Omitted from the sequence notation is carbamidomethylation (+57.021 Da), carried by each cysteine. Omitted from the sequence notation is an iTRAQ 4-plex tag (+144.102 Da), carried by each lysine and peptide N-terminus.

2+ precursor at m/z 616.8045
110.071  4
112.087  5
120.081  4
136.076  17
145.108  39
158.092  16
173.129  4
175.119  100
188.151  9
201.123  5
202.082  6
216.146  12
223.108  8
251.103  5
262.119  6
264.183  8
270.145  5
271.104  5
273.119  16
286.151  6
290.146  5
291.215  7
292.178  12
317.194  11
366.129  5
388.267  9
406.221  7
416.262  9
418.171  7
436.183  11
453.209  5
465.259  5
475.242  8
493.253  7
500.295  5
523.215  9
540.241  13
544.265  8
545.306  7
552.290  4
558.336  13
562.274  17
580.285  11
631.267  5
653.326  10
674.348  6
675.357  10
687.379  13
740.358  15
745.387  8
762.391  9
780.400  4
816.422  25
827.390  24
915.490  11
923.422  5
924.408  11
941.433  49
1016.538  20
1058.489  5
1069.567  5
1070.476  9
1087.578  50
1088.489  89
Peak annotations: 175.119 (y1 +R), 290.146 (y2 +D), 453.209 (y3 +Y), 540.241 (y4 +S), 653.326 (y5 +I), 740.358 (y6 +S), 827.390 (y7 +S), 941.433 (y8 +N), 292.178 (b1 +F), 406.221 (b2 +N), 493.253 (b3 +S), 580.285 (b4 +S), 780.400 (b6 +IS), 1058.489 (b8 +YD), 158.092 (y1-NH3), 273.119 (y2-NH3), 436.183 (y3-NH3), 523.215 (y4-NH3), 923.422 (y8-H2O), 924.408 (y8-NH3), 475.242 (b3-H2O), 562.274 (b4-H2O), 675.357 (b5-H2O), 762.391 (b6-H2O), 264.183 (a1), 465.259 (a3), 552.290 (a4), 173.129 (SI-CO internal), 201.123 (SI internal), 202.082 (NS internal), 223.108 (SY-CO internal), 251.103 (SY internal), 366.129 (SYD internal), 112.087 (immonium R-NH3), 120.081 (immonium F), 136.076 (immonium Y), 145.108 (intact tag)
Proposed peptides:
1. FNSSISYDR	firm, 99%
PTMs: only the fixed ones
Formula: C51[13C]3H81N14[15N]O18
Precursor mass error: -0.9 ppm
Intensity explained: 58%
Order not shown by the fragments: none

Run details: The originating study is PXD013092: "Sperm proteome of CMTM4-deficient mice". The sample was sourced from Mus musculus. Sample details: material: sperm; itraq mix: Cmtm4 knockout and wild type. Enzymatic digestion was performed using trypsin. Acquisition was done on Q Exactive.